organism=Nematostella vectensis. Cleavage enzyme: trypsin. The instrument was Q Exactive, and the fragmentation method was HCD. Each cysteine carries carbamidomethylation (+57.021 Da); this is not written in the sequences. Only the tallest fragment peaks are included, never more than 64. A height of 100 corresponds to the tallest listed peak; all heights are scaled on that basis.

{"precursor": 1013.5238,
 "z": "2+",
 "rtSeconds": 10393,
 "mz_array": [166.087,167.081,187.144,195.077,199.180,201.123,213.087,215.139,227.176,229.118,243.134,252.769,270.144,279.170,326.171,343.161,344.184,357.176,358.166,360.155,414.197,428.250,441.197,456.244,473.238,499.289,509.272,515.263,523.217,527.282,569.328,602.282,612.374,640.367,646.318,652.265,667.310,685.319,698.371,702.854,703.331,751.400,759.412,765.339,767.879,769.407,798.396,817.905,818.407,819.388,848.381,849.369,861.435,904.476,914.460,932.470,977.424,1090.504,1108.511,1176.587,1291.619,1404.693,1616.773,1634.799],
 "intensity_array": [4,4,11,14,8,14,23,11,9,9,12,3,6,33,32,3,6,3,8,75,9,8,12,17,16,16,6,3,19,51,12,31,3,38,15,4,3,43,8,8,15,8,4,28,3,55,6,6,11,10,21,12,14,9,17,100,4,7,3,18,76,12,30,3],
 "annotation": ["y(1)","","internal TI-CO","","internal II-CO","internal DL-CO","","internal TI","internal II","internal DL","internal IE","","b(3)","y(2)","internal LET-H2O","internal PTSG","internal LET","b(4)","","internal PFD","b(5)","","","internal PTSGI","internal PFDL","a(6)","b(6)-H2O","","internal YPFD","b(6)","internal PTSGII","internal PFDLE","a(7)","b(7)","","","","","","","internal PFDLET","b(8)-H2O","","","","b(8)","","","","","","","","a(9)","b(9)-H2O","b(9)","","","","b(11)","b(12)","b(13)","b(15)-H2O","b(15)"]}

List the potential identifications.
APTSGIIEYPFDLETIIF, 0.98

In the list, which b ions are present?
b3, b4, b5, b6, b7, b8, b9, b11, b12, b13 and b15.